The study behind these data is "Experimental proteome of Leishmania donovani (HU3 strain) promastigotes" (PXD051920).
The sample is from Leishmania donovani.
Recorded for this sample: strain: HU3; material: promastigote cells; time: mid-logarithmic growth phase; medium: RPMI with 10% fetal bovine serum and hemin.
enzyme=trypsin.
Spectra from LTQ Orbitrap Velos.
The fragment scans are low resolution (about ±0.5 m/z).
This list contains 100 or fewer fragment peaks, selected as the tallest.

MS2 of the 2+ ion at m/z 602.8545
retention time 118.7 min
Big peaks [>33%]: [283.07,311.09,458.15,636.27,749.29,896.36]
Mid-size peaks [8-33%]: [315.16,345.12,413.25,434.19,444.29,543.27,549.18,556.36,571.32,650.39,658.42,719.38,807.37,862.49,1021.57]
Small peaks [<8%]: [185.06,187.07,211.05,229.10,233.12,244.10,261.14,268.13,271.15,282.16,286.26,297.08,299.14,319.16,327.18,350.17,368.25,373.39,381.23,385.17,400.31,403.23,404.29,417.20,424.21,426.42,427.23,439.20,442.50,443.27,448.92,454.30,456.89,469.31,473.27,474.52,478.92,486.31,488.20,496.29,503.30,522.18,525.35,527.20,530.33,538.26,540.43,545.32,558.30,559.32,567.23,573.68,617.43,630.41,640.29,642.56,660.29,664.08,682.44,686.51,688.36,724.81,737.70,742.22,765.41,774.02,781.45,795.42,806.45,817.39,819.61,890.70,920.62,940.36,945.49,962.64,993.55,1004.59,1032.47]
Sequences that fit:
* AITLSYIQAPK	high, 90%
Molecular formula: C56H93N13O16; Calculated monoisotopic mass: 1203.6863 Da; Share of listed intensity explained: 10%; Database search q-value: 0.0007; Observed mass: 1203.694 Da; Order not fixed by the main ion series: A1-I2, P10-K11
Fragment assignments: {"185.06": "b(2)", "244.10": "y(2)", "268.13": "b(3)-H2O", "286.26": "b(3)", "315.16": "y(3)", "381.23": "b(4)-H2O", "443.27": "y(4)", "486.31": "b(5)", "556.36": "y(5)", "719.38": "y(6)", "806.45": "y(7)", "862.49": "a(8)"}